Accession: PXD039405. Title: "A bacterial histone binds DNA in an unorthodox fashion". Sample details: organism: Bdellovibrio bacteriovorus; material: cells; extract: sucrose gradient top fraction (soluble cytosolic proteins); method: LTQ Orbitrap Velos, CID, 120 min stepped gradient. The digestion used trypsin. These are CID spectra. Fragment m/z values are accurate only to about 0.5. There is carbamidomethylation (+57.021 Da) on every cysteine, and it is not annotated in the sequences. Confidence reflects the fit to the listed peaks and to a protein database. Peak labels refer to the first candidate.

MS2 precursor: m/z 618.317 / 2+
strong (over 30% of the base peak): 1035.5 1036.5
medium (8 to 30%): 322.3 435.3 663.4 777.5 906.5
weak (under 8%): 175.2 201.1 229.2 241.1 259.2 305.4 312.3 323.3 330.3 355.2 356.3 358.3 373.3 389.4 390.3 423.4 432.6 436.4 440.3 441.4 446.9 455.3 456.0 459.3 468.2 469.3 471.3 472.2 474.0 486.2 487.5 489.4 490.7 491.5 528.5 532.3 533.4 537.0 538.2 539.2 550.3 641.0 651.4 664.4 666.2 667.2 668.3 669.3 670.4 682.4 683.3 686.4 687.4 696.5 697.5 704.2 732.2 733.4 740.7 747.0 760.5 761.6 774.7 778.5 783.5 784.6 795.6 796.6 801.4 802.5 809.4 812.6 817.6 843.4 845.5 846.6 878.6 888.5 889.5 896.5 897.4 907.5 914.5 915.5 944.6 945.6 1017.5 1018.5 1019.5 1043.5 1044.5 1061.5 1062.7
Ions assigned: y(2) 322.3, y(3) 435.3, y(4) 550.3, y(5) 663.4, y(6) 777.5, y(7) 906.5, y(8) 1035.5, b(2) 201.1, b(3) 330.3, b(4) 459.3, b(6) 686.4, b(7) 801.4, b(8) 914.5, b(9) 1061.5, y(4)-H2O 532.3, y(4)-NH3 533.4, y(8)-H2O 1017.5, b(6)-H2O 668.3, b(6)-NH3 669.3, b(8)-H2O 896.5, b(8)-NH3 897.4, y(3) iso1 436.4, y(5) iso1 664.4, b(6)-NH3 iso1 670.4, b(6) iso1 687.4, y(6) iso1 778.5, y(7) iso1 907.5, b(8) iso1 915.5, y(8) iso1 1036.5, b(9) iso1 1062.7
Call: TVEENLDLFR - almost certain
Modified residues: none; Chemical formula: C54H86N14O19; Share of listed intensity explained: 67%; Bonds covered: 8 of 9; Source protein: Glutamine--tRNA ligase (glnS, Q6MN89); Protein's organism: Bdellovibrio bacteriovorus; Measured neutral mass: 1234.619 Da; Stretches of unproven order: T1-V2